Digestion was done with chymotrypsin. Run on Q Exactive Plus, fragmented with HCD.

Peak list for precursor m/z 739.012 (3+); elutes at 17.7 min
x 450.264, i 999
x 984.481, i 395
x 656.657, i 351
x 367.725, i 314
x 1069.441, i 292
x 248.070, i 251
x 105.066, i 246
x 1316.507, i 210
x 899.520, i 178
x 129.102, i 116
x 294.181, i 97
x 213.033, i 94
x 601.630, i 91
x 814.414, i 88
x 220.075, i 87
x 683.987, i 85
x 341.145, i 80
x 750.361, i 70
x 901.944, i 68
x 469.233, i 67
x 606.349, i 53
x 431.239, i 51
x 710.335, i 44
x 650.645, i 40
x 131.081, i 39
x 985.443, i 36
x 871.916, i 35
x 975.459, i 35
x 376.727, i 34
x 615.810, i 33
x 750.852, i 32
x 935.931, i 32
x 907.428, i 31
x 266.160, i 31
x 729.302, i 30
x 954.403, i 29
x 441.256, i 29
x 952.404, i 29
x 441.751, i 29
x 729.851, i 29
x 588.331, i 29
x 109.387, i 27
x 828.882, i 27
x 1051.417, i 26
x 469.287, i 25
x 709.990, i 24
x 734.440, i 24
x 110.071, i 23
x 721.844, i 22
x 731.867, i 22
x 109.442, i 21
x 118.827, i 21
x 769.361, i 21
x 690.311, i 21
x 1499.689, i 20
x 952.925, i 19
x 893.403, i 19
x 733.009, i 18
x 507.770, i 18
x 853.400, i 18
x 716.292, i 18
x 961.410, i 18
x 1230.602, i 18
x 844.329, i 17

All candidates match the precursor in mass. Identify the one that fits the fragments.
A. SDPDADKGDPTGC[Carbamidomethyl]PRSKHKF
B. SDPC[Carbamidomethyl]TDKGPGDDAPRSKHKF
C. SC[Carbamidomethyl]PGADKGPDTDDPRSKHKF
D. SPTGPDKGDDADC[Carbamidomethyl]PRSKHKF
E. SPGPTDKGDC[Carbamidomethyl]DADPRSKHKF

C fits best. Matched ions (b and y): 7 for A, 6 for B, 17 for C, 6 for D and 7 for E.

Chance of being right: 0.99
Peak assignments: 110.071 (Imm-H) | 220.075 (a2) | 248.070 (b2) | 266.160 (KH internal) | 294.181 (y2) | 341.145 (PGAD internal) | 431.239 (y3) | 441.256 (y7-18(2+)) | 441.751 (y7-17(2+)) | 450.264 (y7(2+)) | 469.287 (PRSK internal) | 507.770 (y8(2+)) | 615.810 (y10(2+)) | 656.657 (y18(3+)) | 716.292 (b7) | 721.844 (y12(2+)) | 733.009 (precursor-18(3+)) | 734.440 (PRSKHK internal) | 750.361 (y13(2+)) | 814.414 (y14(2+)) | 871.916 (y15(2+)) | 899.520 (y7) | 907.428 (y16(2+)) | 952.404 (b18-18(2+)) | 952.925 (b18-17(2+)) | 961.410 (b18(2+)) | 975.459 (y18-18(2+)) | 984.481 (y18(2+)) | 1069.441 (b11-17) | 1230.602 (y10) | 1316.507 (b13) | 1499.689 (y13)